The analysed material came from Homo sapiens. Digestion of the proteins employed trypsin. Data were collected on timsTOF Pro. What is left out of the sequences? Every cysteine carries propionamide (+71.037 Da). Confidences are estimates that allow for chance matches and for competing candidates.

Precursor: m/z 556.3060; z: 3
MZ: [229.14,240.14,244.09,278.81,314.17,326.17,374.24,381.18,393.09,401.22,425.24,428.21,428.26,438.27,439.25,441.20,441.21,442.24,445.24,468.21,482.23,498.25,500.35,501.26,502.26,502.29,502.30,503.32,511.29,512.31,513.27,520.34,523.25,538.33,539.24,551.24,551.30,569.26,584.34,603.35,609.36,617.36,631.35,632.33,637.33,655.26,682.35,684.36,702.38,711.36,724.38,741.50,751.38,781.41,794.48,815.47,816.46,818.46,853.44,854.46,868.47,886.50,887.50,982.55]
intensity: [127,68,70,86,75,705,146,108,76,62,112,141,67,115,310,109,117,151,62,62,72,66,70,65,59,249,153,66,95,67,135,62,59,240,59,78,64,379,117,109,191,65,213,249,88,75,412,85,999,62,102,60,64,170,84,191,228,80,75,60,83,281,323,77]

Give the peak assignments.
mz,ion
314.17,int. LAE
326.17,int. DPL
374.24,y3
439.25,int. PLDL
502.30,y4
538.33,int. PLDLV
551.24,b6-H2O
569.26,b6
631.35,y5
682.35,b7
684.36,y6-H2O
702.38,y6
781.41,b8
815.47,y7
886.50,y8

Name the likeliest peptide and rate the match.
AGDPLDLVALAEQVQK - almost certain

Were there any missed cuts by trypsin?
No missed cleavages.

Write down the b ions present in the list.
b6, b7 and b8.